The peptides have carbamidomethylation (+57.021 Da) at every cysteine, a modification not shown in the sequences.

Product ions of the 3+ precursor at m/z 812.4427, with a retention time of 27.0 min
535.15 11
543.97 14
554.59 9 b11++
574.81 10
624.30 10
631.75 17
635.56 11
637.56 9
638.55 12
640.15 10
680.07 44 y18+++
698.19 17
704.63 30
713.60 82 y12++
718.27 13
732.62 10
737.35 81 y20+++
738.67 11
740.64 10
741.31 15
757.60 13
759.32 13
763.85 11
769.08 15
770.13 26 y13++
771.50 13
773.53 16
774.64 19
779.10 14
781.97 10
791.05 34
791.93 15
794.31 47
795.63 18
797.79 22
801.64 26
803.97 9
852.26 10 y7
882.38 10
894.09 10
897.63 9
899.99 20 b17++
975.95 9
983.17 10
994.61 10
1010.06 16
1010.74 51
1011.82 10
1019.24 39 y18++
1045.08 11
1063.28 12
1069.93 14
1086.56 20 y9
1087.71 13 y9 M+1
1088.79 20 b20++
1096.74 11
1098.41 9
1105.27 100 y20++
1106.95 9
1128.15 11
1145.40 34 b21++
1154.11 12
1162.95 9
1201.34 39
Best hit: LIGDGAKNQLPQNPHNTIYTIK
Est. probability: 99%
Molecular formula: C108H175N31O33; Error: +3.9 ppm; From protein: Glucose-regulated protein 78, putative (Tb11.02.5450, Q384Q5); Protein's organism: Trypanosoma brucei; Order not shown by the fragments: G3-D4, G5-Q9, Q12-N13, P14-H15, N16-T17, I18-T20

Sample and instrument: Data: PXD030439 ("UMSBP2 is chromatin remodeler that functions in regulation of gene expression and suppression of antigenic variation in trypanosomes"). The sample originates from Trypanosoma brucei. The sample: material: cell lysate; treatment: affinity pull-down with TbUMSBP2 bait; extract: high-salt eluate, SDS-PAGE gel band, tryptic digest. Protease: trypsin. MS instrument: LTQ Orbitrap | fragmentation: CID. Fragment m/z values are accurate only to about 0.5.